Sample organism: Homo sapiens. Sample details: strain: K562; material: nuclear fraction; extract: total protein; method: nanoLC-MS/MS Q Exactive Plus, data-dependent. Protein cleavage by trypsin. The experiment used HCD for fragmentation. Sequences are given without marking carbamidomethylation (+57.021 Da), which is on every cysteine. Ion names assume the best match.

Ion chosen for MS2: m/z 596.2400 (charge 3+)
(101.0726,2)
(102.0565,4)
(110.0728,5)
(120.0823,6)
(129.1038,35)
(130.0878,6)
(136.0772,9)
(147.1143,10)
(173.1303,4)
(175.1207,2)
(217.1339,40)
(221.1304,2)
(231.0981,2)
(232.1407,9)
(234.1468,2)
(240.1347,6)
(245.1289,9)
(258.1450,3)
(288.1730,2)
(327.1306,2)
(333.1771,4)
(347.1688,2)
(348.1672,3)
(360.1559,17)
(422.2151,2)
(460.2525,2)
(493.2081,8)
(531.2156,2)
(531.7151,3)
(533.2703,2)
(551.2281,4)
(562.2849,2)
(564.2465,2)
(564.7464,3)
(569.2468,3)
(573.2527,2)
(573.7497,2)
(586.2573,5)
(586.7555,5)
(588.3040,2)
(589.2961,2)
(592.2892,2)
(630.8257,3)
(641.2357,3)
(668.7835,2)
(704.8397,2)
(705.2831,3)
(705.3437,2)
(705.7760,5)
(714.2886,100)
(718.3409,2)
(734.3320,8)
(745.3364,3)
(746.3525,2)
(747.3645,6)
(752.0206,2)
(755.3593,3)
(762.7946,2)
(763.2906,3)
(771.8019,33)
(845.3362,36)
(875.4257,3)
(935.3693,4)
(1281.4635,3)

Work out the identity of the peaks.
- y1, 147.11
- y3, 333.18
- y4, 493.21
- y8(2+), 551.23
- y11(2+), 714.29
- y12(2+), 771.80
- y13(2+), 845.34
- b2, 245.13
- b3, 360.16
- y1-18, 129.10
- y1-17, 130.09
- y2-18, 258.15
- y11-18(2+), 705.28
- y11-17(2+), 705.78
- y12-18(2+), 762.79
- y12-17(2+), 763.29
- a2, 217.13
- int DPN, 327.13
- Imm-E, 102.06
- Imm-F, 120.08
- Imm-Y, 136.08

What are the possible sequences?
PFDPNDRCYECGEK
ID confidence: 0.90
Apparently also in the isolation window: KTEADAEKTFEEKQGTEIDGR, charge 4, m/z 596.29; its peaks: y1 175.12, y2 232.14, y3 347.17, y4 460.25, y5 589.30, b7 745.34, y7 747.36, y8 875.43